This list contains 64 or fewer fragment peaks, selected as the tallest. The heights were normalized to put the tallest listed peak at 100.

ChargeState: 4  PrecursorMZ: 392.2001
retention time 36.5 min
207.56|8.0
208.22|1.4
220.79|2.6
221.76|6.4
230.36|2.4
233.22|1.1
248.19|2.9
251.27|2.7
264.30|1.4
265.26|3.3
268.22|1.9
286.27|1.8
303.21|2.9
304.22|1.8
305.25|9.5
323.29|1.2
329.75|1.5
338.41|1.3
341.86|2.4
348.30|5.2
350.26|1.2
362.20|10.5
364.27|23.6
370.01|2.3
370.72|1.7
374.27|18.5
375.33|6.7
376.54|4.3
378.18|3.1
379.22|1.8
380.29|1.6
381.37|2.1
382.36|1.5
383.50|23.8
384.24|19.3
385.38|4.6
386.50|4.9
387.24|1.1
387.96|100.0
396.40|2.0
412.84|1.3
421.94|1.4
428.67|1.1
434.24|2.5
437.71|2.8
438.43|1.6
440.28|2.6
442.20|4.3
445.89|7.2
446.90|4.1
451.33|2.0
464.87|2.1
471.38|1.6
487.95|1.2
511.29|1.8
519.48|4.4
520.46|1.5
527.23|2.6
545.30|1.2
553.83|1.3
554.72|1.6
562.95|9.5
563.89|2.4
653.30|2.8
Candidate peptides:
- (tmtpro)-HSFDTFSHQR 99%
Mods: a TMTpro tag on the N-terminus; Formula: C63[13C]7H101N19[15N]2O20; Calculated monoisotopic mass: 1564.7707 Da; Share of listed intensity explained: 8%; Backbone bonds with an ion: 5 of 9; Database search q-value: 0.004; From protein: Aldehyde dehydrogenase family 3 member A2 (ALDH3A2, P51648); Order not fixed by the main ion series: S2-F3, D4-F6, Q9-R10
Marked peaks: y2 = 303.21 | y3 = 440.28 | b1 = 442.20 | y7^2 = 445.89 | y4 = 527.23 | y9^2 = 562.95

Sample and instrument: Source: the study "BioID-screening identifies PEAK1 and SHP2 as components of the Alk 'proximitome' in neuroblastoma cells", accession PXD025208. The analysed material came from Homo sapiens. Conditions of this sample: strain: neuroblastoma cell line expressing inducible ALK-BirA*; material: cells; extract: streptavidin pull-down of biotinylated proteins. Proteolytic enzyme: trypsin. Instrument: Orbitrap Fusion Lumos; fragmentation: CID. MS2 resolution: low (0.5 m/z tolerance).